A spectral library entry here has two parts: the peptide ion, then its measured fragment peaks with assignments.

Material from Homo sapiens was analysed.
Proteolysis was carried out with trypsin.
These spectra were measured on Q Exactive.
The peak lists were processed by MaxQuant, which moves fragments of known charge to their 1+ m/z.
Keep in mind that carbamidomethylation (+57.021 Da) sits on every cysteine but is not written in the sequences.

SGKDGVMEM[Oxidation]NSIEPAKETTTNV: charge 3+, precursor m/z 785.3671
333.1757 2 y3
354.1333 2
376.0963 2
388.1797 4 b4
394.1159 2
416.2043 2
418.1630 2
422.7044 2
434.2273 4 y4
444.2012 2
458.2392 2
479.2282 2
492.6930 2
518.2282 2
536.2725 4 y10-H2O 2+
538.2712 2
544.2729 4 b6
554.2347 2
564.2426 2
571.2160 2
575.7606 2
592.2809 3
609.9478 3
615.7643 3
616.2549 2
633.2787 8 b12 2+
662.6386 3
666.7827 3
676.3181 5
703.3231 4
719.3191 3
722.6686 4
729.3821 4
734.6638 6
735.3333 4
746.3397 10
747.9962 6
750.9960 4
787.3362 3 b8-NH3
792.4092 4 y7
804.3564 4 b8
826.3941 4
843.4186 3
844.4037 3
851.3233 2
858.4148 2
864.4446 4
920.7111 2
947.7493 2
952.3868 4
954.4715 2
955.4321 2
960.5009 60 y9
965.9301 2
1022.4110 2
1048.4072 3 b10-NH3
1052.9662 3 b20-H2O 2+
1063.5000 2
1065.4315 12 b10
1071.5409 2 y10-H2O
1089.5410 22 y10
1116.4396 5
1124.4836 4
1134.4486 21 b11-H2O
1135.4016 2
1152.4620 21 b11
1202.6335 5 y11
1219.5415 13
1237.5537 26
1247.5358 11 b12-H2O
1266.5410 9
1281.5074 3
1330.5925 5 b13-CH4SO
1349.6117 11
1366.5906 8 a13
1376.5697 19 b13-H2O
1394.5901 79 b13
1549.7421 2
1561.7062 3
1568.9252 2
1722.7371 2
1902.8174 3
1920.8639 4 b18
1937.8582 2
2021.9131 7 b19
2062.9204 3
2104.9629 8 b20-H2O
2108.9648 4
2122.9587 9 b20
2122.9717 3
2218.9829 10 b21-H2O
2231.7424 2
2237.9976 47
2247.9910 5
2259.0090 2
2308.0679 10
2319.0515 14
2337.0625 38
2350.2402 2
2354.0825 100 precursor
Estimated confidence: good